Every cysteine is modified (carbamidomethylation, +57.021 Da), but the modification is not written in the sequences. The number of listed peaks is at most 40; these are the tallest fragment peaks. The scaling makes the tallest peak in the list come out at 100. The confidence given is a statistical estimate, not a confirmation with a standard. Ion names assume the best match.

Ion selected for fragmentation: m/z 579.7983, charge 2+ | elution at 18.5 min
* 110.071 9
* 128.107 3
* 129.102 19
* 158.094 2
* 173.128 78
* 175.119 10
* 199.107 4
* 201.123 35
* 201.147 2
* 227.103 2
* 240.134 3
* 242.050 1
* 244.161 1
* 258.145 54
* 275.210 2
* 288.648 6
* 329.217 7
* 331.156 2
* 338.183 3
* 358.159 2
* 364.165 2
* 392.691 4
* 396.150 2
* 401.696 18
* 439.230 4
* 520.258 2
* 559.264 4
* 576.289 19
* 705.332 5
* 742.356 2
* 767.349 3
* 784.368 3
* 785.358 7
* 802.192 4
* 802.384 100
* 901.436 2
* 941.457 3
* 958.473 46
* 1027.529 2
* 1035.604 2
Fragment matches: {"y1": 175.119, "y2": 338.183, "y3": 439.230, "y4": 576.289, "y5": 705.332, "y6": 802.384, "y6++": 401.696, "y8": 958.473, "b2": 201.123, "b3": 258.145, "y1-NH3": 158.094, "y4-NH3": 559.264, "y6-H2O": 784.368, "y6-NH3": 785.358, "y6-H2O++": 392.691, "b3-H2O": 240.134, "a2": 173.128, "PE-CO internal": 199.107, "PE internal": 227.103, "H immonium": 110.071}
Sequences that fit:
1. TVGVPEHTYR | 99%
Mods: none
Monoisotopic mass: 1157.5829 Da
Matched intensity: 86%
Bond coverage: 8 of 9
Source protein: Thy-1 membrane glycoprotein (THY1, P04216)
Observed mass: 1157.582 Da
Peptide ends: one end was not made by the enzyme
Order taken from the database: T1-V2

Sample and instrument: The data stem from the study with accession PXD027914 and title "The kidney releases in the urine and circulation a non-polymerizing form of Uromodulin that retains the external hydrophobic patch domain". The sample material stems from Homo sapiens. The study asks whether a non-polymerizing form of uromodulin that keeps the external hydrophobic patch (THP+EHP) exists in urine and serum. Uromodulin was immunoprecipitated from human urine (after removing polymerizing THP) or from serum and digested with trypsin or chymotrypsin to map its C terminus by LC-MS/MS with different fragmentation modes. Sample conditions: material: urine; method: Orbitrap Exploris 480, FAIMS 3 compensation voltages, 180 min gradient. Protein digestion was performed with trypsin. The method of fragmentation was HCD.